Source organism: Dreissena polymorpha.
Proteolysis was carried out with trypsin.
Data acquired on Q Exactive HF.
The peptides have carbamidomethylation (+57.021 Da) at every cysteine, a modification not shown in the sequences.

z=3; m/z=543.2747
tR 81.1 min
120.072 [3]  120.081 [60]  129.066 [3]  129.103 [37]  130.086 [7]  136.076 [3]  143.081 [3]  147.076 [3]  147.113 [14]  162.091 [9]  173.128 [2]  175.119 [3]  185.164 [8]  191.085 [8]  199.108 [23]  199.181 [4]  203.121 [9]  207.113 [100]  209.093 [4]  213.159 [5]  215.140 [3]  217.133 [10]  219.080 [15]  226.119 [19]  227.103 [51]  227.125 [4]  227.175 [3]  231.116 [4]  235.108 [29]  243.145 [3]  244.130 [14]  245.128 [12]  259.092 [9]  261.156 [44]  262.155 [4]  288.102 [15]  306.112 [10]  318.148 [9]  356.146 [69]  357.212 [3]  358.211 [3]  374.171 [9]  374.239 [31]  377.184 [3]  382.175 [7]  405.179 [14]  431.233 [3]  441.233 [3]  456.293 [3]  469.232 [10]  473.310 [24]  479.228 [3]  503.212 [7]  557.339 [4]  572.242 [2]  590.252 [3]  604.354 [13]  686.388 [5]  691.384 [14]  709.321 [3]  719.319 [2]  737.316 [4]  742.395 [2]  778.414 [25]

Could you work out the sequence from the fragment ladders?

The precursor at m/z 543.2747, charge 3+, has a neutral mass of 1626.802 Da.

y series, read from the C-terminus, starting from water plus a proton (19.018):
y1 147.113: +128.095 = K
y2 261.156: +114.043 = N
y3 374.239: +113.083 = L/I
y4 473.310: +99.071 = V
y5 604.354: +131.044 = M
y6 691.384: +87.030 = S
y7 778.414: +87.030 = S
Remaining mass between the last y ion and MH+: 849.40 = a gap, left open

b ladder (N-terminus first), start = proton (1.007):
b2 235.108: +234.101 = a mass that would fit A + Y, or F + S, or H + P
b3 382.175: +147.067 = F
b4 479.228: +97.053 = P
b6 737.316: +258.088 = a mass that would fit E + E

Across the two ladders, b 737.316 to the complement of y 778.414: 113.09 = L/I

Result: <234.101>FP<258.088>LSSMVLNK, incomplete where a mass is shown. L = Leu or Ile.

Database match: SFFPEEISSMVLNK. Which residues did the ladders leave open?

234.101 Da is SF, whose residues add up to 234.100.
258.088 Da is EE, whose residues add up to 258.085.
The whole peptide comes to 1626.796 Da, against 1626.802 measured.

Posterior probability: 0.99
Peak identities:
147.113: y1
261.156: y2
374.239: y3
473.310: y4
604.354: y5
691.384: y6
778.414: y7
235.108: b2
382.175: b3
479.228: b4
737.316: b6
129.103: y1-H2O
130.086: y1-NH3
243.145: y2-H2O
244.130: y2-NH3
357.212: y3-NH3
207.113: a2
709.321: a6
185.164: int(VL-CO)
191.085: int(SM-CO)
199.108: int(PE-CO)
203.121: int(MV-CO)
209.093: int(PE-H2O)
213.159: int(VL)
217.133: int(FP-CO)
219.080: int(SM)
227.103: int(PE)
231.116: int(MV)
245.128: int(FP)
259.092: int(EE)
288.102: int(SSM-H2O)
306.112: int(SSM)
318.148: int(SMV)
356.146: int(PEE)
374.171: int(FPE)
405.179: int(SSMV)
431.233: int(SMVL)
469.232: int(PEEI)
503.212: int(FPEE)
120.081: Imm-F